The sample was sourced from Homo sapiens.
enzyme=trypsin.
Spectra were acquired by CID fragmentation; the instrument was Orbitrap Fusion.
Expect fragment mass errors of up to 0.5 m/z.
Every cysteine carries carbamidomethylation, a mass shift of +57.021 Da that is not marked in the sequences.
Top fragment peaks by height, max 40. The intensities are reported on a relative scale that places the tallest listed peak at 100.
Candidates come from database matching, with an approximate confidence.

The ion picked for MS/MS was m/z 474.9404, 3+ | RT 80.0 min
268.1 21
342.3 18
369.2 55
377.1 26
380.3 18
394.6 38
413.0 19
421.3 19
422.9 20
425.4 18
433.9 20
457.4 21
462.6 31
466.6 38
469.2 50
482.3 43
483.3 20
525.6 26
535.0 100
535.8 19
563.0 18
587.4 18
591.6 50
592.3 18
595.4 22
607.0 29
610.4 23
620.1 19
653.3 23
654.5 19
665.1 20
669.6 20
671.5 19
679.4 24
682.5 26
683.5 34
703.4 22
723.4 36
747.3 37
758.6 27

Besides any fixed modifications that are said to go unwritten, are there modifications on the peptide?
No, nothing to report.

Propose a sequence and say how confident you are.
QLLGESLSLIGHR
Confidence: 99%
Lower-ranked matches: nothing close

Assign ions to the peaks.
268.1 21 none
342.3 18 none
369.2 55 y3
377.1 26 none
380.3 18 none
394.6 38 y11^3
413.0 19 none
421.3 19 none
422.9 20 none
425.4 18 none
433.9 20 none
457.4 21 none
462.6 31 none
466.6 38 none
469.2 50 p-H2O^3
482.3 43 y4
483.3 20 none
525.6 26 none
535.0 100 y10^2
535.8 19 none
563.0 18 none
587.4 18 none
591.6 50 y11^2
592.3 18 none
595.4 22 y5
607.0 29 none
610.4 23 none
620.1 19 none
653.3 23 none
654.5 19 none
665.1 20 none
669.6 20 none
671.5 19 none
679.4 24 none
682.5 26 y6
683.5 34 none
703.4 22 none
723.4 36 none
747.3 37 none
758.6 27 none

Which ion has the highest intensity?
The ion observed at m/z 535.0 is y10^2. It represents the last 10 residues (GESLSLIGHR), charge 2+.

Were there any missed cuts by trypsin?
There are none.

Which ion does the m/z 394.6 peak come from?
The ion y11^3 gives the peak at m/z 394.6; it corresponds to the last 11 residues (LGESLSLIGHR), charge 3+.